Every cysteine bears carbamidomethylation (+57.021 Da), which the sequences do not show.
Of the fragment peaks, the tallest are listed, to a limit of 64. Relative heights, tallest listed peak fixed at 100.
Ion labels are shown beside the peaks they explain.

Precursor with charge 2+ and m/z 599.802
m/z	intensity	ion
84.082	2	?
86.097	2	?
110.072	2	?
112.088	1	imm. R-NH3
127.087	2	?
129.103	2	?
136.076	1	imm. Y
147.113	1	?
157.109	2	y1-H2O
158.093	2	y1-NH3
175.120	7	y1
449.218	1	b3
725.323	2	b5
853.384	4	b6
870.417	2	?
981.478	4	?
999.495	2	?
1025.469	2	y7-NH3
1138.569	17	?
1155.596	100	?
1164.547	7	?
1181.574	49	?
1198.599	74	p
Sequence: RYEEFQK[Carbamyl]R
Probability: 40%
Next best: nothing close

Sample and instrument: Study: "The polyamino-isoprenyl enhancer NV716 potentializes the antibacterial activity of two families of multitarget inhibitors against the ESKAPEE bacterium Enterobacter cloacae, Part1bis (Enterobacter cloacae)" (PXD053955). Origin (species): Enterobacter cloacae. Sample details: strain: ATCC 23355; material: cell lysate; extract: streptavidin enrichment of click-labelled proteins. The protein sample was treated with trypsin for digestion. These spectra were measured on Q Exactive Plus. Note that fragments of known charge are reported as if singly charged.